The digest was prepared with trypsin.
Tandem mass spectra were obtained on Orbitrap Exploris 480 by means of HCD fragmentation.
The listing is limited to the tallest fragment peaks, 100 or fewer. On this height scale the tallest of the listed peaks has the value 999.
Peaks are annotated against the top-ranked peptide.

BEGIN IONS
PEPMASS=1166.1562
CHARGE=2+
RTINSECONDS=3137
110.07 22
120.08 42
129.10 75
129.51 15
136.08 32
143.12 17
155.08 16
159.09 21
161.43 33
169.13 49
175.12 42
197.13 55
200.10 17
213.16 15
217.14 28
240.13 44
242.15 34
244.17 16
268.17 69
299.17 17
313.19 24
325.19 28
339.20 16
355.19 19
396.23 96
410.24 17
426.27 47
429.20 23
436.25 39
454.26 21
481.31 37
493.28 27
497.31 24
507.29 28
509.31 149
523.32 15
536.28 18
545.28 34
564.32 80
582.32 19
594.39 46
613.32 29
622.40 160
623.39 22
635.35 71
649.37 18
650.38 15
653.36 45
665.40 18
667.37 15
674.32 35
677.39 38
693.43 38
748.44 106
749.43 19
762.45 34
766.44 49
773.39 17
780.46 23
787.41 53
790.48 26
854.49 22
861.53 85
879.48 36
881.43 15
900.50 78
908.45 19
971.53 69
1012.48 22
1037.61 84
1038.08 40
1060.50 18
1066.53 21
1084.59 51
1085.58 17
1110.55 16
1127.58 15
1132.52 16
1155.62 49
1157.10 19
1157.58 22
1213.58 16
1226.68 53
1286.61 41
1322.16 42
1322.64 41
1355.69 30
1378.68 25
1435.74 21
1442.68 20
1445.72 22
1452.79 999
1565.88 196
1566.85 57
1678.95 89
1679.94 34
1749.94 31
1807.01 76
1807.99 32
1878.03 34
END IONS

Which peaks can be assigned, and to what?
175.12 y1 +R; 545.28 y4 +QQN; 674.32 y5 +E; 787.41 y6 +L; 900.50 y7 +L; 971.53 y8 +A; 1084.59 y9 +L; 1226.68 y11 +AA; 1452.79 y13 +PE; 1565.88 y14 +L; 1678.95 y15 +L; 1807.01 y17 +GA; 1878.03 y18 +A; 1037.61 y20 2+ +PV; 355.19 b4; 454.26 b5 +V; 582.32 b7 +AG; 653.36 b8 +A; 766.44 b9 +L; 1435.74 y13-NH3; 240.13 b3-H2O; 436.25 b5-H2O; 507.29 b6-H2O; 564.32 b7-H2O; 635.35 b8-H2O; 748.44 b9-H2O; 861.53 b10-H2O; 426.27 a5; 169.13 int(VP-CO); 197.13 int(VP); 200.10 int(AGA); 242.15 int(GAL); 268.17 int(PVA); 299.17 int(VAGA); 313.19 int(AGAL); 325.19 int(PVAG); 396.23 int(PVAGA); 509.31 int(PVAGAL)

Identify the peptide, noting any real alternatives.
ASVPVAGALLPEAALALLEQQNR, 0.99

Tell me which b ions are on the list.
b4, b5, b7, b8 and b9.

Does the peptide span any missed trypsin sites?
None were missed.

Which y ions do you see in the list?
y1, y4, y5, y6, y7, y8, y9, y11, y13, y14, y15, y17, y18 and y20.